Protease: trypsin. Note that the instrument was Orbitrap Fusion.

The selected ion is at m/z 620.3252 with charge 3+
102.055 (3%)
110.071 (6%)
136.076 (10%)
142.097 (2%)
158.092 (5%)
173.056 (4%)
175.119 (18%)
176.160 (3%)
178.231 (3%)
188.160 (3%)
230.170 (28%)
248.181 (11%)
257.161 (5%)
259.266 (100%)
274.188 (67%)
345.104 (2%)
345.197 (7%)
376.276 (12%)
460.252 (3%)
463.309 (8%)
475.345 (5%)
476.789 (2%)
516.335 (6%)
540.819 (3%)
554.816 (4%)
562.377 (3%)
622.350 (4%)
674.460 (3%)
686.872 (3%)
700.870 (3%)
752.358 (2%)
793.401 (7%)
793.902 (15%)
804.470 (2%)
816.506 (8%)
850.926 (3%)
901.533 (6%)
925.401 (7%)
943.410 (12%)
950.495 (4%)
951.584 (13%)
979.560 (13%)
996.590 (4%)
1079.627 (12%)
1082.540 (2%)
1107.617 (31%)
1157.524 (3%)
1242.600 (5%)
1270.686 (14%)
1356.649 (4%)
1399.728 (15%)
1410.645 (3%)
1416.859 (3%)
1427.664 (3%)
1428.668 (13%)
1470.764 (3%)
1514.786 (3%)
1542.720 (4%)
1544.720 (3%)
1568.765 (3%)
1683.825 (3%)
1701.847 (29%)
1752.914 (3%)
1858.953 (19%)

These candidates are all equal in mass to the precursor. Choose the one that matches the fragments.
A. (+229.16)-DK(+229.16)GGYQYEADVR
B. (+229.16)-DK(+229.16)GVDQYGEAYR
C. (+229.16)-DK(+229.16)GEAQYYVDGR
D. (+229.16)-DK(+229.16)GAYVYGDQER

A fits best.

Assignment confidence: strong, 90%
Identified fragments: 175.119 -> y1, 274.188 -> y2, 460.252 -> y4, 752.358 -> y6, 1157.524 -> y10, 1514.786 -> y11, 345.197 -> b1, 816.506 -> b4, 979.560 -> b5, 1107.617 -> b6, 1270.686 -> b7, 1399.728 -> b8, 1470.764 -> b9, 793.401 -> b10^2+, 158.092 -> y1-NH3, 257.161 -> y2-NH3, 1568.765 -> b10-NH3, 674.460 -> a2, 1079.627 -> a6, 102.055 -> imm E, 136.076 -> imm Y, 230.170 -> tag ion